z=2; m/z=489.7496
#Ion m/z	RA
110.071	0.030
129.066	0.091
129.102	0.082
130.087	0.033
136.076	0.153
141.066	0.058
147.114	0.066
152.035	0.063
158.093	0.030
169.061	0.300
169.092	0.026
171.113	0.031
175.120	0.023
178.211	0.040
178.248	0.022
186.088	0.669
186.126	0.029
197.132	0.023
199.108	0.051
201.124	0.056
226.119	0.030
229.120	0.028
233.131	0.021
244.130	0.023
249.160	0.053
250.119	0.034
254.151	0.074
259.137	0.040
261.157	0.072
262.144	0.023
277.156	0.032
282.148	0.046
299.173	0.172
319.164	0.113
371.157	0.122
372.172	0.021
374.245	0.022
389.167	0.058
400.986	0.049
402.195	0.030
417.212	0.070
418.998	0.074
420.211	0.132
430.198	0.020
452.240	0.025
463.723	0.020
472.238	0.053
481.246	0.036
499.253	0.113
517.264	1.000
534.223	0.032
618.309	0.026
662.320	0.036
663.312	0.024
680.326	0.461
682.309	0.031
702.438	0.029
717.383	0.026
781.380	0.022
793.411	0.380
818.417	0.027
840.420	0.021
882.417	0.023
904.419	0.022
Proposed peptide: GQLYPTGDK
Confidence in the match: possible, 50%
Alternative assignments: GQIYPTGDK (possible, 45%)
Mass alone cannot separate the I and L versions.
Measured neutral mass: 977.485 Da
Annotation, assuming the first: 129.102 is y1-H2O, 130.087 is y1-NH3, 136.076 is Imm-Y, 147.114 is y1, 158.093 is a2, 169.061 is b2-NH3, 171.113 is PT-CO internal, 186.088 is b2, 199.108 is PT internal, 244.130 is y2-H2O, 249.160 is LY-CO internal, 259.137 is y5++, 262.144 is y2, 277.156 is LY internal, 282.148 is b3-NH3, 299.173 is b3, 319.164 is y3, 371.157 is PTGD internal, 402.195 is y4-H2O, 420.211 is y4, 452.240 is y8-H2O++, 499.253 is y5-H2O, 517.264 is y5, 662.320 is y6-H2O, 663.312 is y6-NH3, 680.326 is y6, 793.411 is y7

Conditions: Derived from Pyropia haitanensis. Recorded for this sample: material: thalli; treatment: hydrated (control). enzyme=trypsin. The fragmentation method was HCD, and the measurements were made on Orbitrap Fusion Lumos.